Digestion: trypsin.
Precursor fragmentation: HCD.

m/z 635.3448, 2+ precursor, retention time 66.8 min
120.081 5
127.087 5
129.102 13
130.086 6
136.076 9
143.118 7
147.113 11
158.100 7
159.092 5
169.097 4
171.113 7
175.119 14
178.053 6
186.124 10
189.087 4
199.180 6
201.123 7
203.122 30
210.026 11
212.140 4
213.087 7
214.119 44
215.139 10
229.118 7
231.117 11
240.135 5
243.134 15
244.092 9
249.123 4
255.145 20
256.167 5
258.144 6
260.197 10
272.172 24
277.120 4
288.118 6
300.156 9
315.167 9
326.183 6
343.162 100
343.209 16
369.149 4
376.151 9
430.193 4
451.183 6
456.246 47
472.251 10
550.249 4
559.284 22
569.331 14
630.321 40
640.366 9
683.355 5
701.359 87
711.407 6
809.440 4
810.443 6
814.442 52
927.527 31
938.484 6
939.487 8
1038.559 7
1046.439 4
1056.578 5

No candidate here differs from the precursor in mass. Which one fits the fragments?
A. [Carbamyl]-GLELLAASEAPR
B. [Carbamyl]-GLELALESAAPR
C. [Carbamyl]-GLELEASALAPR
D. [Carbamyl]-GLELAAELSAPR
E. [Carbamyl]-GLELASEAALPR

Final answer: A, [Carbamyl]-GLELLAASEAPR. b and y ions matched in the spectrum: 16 for A, 11 for B, 9 for C, 9 for D and 8 for E.

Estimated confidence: firm
Annotation:
  169.10 AP internal
  175.12 y1
  186.12 a2
  214.12 b2
  215.14 LE-CO internal
  243.13 LE internal
  255.15 y2-NH3
  256.17 LAA internal
  272.17 y2
  288.12 ASE internal
  315.17 a3
  326.18 y3-NH3
  343.16 b3
  343.21 y3
  456.25 b4
  472.25 y4
  559.28 y5
  569.33 b5
  630.32 y6
  640.37 b6
  683.36 y7-H2O
  701.36 y7
  711.41 b7
  814.44 y8
  927.53 y9
  1038.56 y10-H2O
  1056.58 y10